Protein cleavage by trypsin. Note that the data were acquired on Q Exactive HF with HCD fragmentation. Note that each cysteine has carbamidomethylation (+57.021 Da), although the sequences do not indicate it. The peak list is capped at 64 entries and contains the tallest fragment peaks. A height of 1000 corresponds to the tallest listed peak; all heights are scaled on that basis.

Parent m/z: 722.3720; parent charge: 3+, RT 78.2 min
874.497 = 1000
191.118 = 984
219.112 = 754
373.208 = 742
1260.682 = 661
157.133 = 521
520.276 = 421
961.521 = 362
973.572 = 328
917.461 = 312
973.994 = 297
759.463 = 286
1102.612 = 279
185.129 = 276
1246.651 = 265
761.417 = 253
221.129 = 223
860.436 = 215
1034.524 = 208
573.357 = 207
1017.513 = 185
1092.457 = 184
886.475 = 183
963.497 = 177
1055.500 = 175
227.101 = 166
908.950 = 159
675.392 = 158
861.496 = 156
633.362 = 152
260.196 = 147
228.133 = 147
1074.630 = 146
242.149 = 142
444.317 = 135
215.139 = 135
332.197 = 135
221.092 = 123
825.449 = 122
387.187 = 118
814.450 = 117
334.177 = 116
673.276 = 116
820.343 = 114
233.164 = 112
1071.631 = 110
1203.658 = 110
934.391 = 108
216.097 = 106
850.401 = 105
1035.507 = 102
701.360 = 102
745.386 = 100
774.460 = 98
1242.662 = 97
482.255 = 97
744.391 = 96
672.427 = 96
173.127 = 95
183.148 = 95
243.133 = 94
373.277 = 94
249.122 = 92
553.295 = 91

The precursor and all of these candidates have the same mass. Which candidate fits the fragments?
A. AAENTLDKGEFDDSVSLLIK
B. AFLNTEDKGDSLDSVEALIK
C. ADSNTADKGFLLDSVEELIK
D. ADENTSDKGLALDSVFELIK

(B)
Counting the matched b and y ions gives 2 for A, 14 for B, 2 for C and 2 for D.

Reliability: high, 99%
Peak assignments:
a2: 191.118
b2: 219.112
y2: 260.196
b3: 332.197
y3: 373.277
internal-SVEA: 387.187
y4: 444.317
y5: 573.357
y6: 672.427
y14++: 745.386
y7: 759.463
y16++: 860.436
y8: 874.497
y17-NH3++: 908.950
y17++: 917.461
y18++: 973.994
y12: 1246.651